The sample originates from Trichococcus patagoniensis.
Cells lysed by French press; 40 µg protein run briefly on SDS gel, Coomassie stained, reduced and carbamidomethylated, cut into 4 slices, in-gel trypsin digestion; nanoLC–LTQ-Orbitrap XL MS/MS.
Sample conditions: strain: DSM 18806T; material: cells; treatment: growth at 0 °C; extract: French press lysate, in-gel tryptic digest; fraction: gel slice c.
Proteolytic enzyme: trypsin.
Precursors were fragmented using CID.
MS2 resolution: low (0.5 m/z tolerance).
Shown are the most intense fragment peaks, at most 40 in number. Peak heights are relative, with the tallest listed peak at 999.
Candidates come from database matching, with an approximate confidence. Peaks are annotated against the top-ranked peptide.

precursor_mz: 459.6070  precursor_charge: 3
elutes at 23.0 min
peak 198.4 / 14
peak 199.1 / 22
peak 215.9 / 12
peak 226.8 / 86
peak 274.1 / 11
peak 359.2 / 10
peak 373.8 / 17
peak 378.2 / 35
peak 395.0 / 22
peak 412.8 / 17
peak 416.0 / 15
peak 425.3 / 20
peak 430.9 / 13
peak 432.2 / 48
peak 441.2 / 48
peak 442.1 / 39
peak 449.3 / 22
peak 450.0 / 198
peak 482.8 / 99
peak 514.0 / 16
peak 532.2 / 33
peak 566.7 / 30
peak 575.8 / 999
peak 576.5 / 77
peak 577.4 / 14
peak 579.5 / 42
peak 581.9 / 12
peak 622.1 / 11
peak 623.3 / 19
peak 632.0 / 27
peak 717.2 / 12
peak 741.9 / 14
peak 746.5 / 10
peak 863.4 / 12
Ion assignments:
m/z 226.8: b2+
m/z 432.2: y9++
m/z 482.8: y10++
m/z 532.2: y11++
m/z 575.8: y12++
m/z 632.0: y13++
Candidate sequences:
- IISVTGGGIHPVAR	confident
Modified residues: none | Formula: C61H105N19O17 | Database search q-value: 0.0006 | Observed mass: 1375.799 Da | Residues the ladder does not order: G6-R14